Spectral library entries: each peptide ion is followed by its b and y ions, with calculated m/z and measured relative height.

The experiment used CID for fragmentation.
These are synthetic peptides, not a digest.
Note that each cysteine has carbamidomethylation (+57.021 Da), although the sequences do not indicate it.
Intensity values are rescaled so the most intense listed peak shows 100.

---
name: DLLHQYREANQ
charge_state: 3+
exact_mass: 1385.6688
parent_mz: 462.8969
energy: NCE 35
moz: [147.076, 229.118, 240.134, 261.119, 304.164, 309.154, 332.156, 342.202, 390.685, 454.715, 461.199, 463.746, 479.261, 523.244, 528.267, 563.786, 579.786, 607.320, 617.300, 620.807, 636.328, 770.383, 780.363, 908.422, 926.484, 1126.564]
intensity: [6, 10, 1, 2, 1, 1, 1, 1, 1, 12, 1, 1, 1, 2, 2, 12, 22, 2, 1, 100, 2, 1, 1, 1, 1, 1]
assignment: ["y1", "b2", "b4^2", "y2", "b5^2", "y5^2", "y3", "b3", "y6^2", "y7^2", "y4", "b7^2", "b4", "y8^2", "b8^2", "b9^2", "y9^2", "b5", "y5", "b10^2", "y10^2", "b6", "y6", "y7", "b7", "b9"]

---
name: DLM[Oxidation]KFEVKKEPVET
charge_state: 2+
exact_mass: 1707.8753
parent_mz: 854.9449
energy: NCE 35
moz: [249.108, 348.177, 376.154, 440.218, 445.229, 465.269, 504.249, 504.265, 529.790, 568.313, 574.272, 603.324, 632.834, 651.317, 667.372, 681.360, 702.367, 730.895, 740.889, 780.360, 795.416, 797.431, 830.462, 879.428, 929.530, 1007.523, 1058.573, 1135.618, 1205.641, 1264.661, 1333.736, 1361.713, 1460.782, 1480.772, 1589.824]
intensity: [1, 1, 7, 2, 24, 1, 6, 6, 1, 1, 5, 1, 4, 12, 6, 8, 26, 38, 15, 15, 100, 48, 25, 16, 22, 12, 20, 12, 27, 28, 9, 1, 1, 1, 1]
assignment: ["y2", "y3", "b3", "b7^2", "y4", "y8^2", "b4", "b8^2", "y9^2", "b9^2", "y5", "y10^2", "b10^2", "b5", "y11^2", "b11^2", "y6", "b12^2", "y12^2", "b6", "b13^2", "y13^2", "y7", "b7", "y8", "b8", "y9", "b9", "y10", "b10", "y11", "b11", "b12", "y12", "b13"]

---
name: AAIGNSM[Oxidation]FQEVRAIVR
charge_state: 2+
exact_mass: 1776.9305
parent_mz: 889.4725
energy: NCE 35
moz: [256.166, 274.187, 313.187, 387.271, 427.230, 458.309, 485.793, 514.262, 559.327, 614.410, 632.845, 660.822, 661.297, 676.361, 696.340, 713.478, 761.893, 802.417, 808.366, 818.435, 842.521, 853.954, 970.579, 1065.467, 1117.648, 1164.535, 1264.683, 1320.636, 1351.715, 1391.674, 1465.758, 1504.758, 1522.779, 1603.826, 1706.901]
intensity: [1, 8, 3, 14, 7, 33, 9, 7, 16, 11, 12, 23, 10, 22, 34, 100, 21, 22, 15, 11, 15, 54, 6, 37, 9, 3, 5, 17, 1, 4, 4, 15, 6, 60, 1]
assignment: ["b3", "y2", "b4", "y3", "b5", "y4", "y8^2", "b6", "y9^2", "y5", "y10^2", "b12^2", "b7", "y11^2", "b13^2", "y6", "y13^2", "b15^2", "b8", "y14^2", "y7", "y15^2", "y8", "b10", "y9", "b11", "y10", "b12", "y11", "b13", "y12", "b14", "y13", "b15", "y15"]

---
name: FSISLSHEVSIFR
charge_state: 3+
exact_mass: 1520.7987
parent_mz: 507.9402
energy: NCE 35
moz: [175.119, 218.139, 235.108, 311.190, 322.187, 348.192, 375.711, 386.703, 435.224, 435.271, 444.240, 451.224, 487.756, 500.759, 522.303, 544.275, 544.298, 548.308, 587.814, 621.372, 635.340, 644.356, 674.351, 687.872, 750.414, 772.399, 887.473, 901.441, 974.505, 1000.510, 1087.542, 1087.589, 1174.621, 1200.626]
intensity: [1, 1, 12, 1, 3, 1, 1, 1, 4, 4, 2, 3, 15, 3, 10, 12, 12, 1, 30, 2, 8, 100, 1, 16, 1, 1, 1, 1, 1, 1, 1, 1, 1, 1]
assignment: ["y1", "y3^2", "b2", "y5^2", "y2", "b3", "y6^2", "b7^2", "b4", "y3", "y7^2", "b8^2", "y8^2", "b9^2", "y4", "b10^2", "y9^2", "b5", "y10^2", "y5", "b6", "y11^2", "b12^2", "y12^2", "y6", "b7", "y7", "b8", "y8", "b9", "b10", "y9", "y10", "b11"]

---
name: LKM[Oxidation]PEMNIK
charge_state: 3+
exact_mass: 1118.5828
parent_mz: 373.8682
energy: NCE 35
moz: [147.113, 195.114, 242.186, 253.144, 260.197, 308.162, 317.665, 366.191, 374.240, 389.222, 430.704, 439.709, 486.274, 487.246, 503.757, 505.280, 615.317, 634.323, 731.376, 746.358, 860.400, 878.411]
intensity: [3, 1, 5, 2, 2, 11, 9, 3, 1, 2, 3, 25, 2, 3, 100, 28, 1, 3, 1, 1, 1, 1]
assignment: ["y1", "b3^2", "b2", "y4^2", "y2", "b5^2", "y5^2", "y6^2", "y3", "b3", "b7^2", "y7^2", "b4", "b8^2", "y8^2", "y4", "b5", "y5", "y6", "b6", "b7", "y7"]

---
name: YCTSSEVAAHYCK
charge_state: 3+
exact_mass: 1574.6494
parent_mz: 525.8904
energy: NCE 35
moz: [235.607, 304.136, 307.143, 324.101, 339.655, 375.174, 424.708, 425.149, 470.207, 512.181, 532.745, 553.732, 576.261, 599.213, 607.266, 626.785, 635.264, 678.303, 706.800, 715.279, 728.256, 749.340, 827.324, 848.408, 898.361, 969.398, 977.451, 1064.483, 1106.457, 1151.515, 1269.521]
intensity: [1, 2, 6, 12, 1, 2, 8, 8, 4, 2, 3, 1, 14, 1, 3, 100, 1, 3, 18, 2, 2, 4, 1, 1, 1, 1, 1, 1, 1, 1, 1]
assignment: ["y3^2", "y4^2", "y2", "b2", "y5^2", "y6^2", "y7^2", "b3", "y3", "b4", "y9^2", "b10^2", "y10^2", "b5", "y4", "y11^2", "b11^2", "y5", "y12^2", "b12^2", "b6", "y6", "b7", "y7", "b8", "b9", "y8", "y9", "b10", "y10", "b11"]

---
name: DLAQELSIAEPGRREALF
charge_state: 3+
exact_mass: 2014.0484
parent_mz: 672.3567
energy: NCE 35
moz: [229.118, 279.170, 300.155, 318.179, 350.207, 396.230, 424.741, 428.214, 473.267, 479.250, 537.788, 557.257, 573.307, 629.849, 635.351, 690.859, 729.907, 757.373, 768.910, 791.452, 794.428, 833.431, 848.474, 858.457, 868.950, 870.457, 893.976, 925.492, 941.494, 945.526, 950.518, 1070.536, 1074.569, 1145.606]
intensity: [7, 1, 4, 1, 1, 1, 1, 2, 8, 1, 8, 5, 10, 6, 1, 1, 30, 1, 1, 1, 47, 1, 1, 55, 1, 1, 100, 3, 2, 1, 1, 1, 1, 1]
assignment: ["b2", "y2", "b3", "y5^2", "y3", "y6^2", "y7^2", "b4", "y8^2", "y4", "y9^2", "b5", "y10^2", "y11^2", "y5", "b13^2", "y13^2", "b7", "b14^2", "y6", "y14^2", "b15^2", "y7", "y15^2", "b16^2", "b8", "y16^2", "b17^2", "b9", "y8", "y17^2", "b10", "y9", "y10"]